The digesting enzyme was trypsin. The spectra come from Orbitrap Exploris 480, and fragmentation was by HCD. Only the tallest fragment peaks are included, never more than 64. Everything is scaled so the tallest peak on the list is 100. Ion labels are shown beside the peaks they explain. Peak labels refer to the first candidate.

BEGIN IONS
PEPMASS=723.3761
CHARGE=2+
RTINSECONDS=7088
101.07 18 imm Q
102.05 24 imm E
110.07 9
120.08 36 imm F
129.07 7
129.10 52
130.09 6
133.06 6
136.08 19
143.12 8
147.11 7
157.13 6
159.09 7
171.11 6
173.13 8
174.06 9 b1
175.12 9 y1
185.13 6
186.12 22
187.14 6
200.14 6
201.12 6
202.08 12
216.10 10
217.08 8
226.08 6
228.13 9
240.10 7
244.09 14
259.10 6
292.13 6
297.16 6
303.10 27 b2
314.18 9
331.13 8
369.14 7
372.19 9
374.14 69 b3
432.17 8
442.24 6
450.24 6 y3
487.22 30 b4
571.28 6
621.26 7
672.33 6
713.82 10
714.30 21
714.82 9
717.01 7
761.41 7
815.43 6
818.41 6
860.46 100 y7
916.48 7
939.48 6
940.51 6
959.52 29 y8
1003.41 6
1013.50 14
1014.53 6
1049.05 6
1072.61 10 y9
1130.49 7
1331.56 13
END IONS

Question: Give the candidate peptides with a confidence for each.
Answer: [Acetyl]-MEAIVPVVDFQR [confident]

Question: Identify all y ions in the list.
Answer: y1, y3, y7, y8 and y9.

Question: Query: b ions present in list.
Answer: b1, b2, b3 and b4.

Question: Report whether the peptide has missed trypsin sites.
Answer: No missed sites.